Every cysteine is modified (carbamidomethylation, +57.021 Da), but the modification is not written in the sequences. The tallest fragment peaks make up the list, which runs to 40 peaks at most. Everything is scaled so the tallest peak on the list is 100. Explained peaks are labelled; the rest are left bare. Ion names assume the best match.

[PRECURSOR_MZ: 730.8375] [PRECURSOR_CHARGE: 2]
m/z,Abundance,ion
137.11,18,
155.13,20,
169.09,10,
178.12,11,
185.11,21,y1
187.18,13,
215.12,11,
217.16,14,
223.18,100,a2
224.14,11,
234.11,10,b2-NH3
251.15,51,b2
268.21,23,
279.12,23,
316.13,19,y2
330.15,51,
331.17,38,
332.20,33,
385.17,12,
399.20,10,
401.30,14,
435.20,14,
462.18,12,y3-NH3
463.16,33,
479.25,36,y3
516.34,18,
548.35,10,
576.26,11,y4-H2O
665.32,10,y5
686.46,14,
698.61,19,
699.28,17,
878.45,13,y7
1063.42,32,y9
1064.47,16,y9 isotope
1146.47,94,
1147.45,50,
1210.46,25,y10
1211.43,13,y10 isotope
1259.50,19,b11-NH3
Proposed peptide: HIM(+15.99)GQNVADYMR(+10.01)
Confidence: very strong
Modifications: oxidation on M3 and a heavy SILAC label on R12
Formula: C54[13C]6H95N15[15N]4O19S2
Mass error: +2.0 ppm
Share of listed intensity explained: 40%
Cleavages seen: 7 of 11
From protein: Large ribosomal subunit protein uL18 (RPL5, P46777)
Species: Homo sapiens
Precursor neutral mass: 1459.660 Da
Residues whose order the peaks leave open: H1-I2, G4-Q5, N6-V7, A8-D9

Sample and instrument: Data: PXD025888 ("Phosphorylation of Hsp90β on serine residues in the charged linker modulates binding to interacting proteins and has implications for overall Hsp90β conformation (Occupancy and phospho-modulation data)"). This sample is of Homo sapiens origin. Instrument used: Orbitrap Fusion. Expect fragment mass errors of up to 0.5 m/z.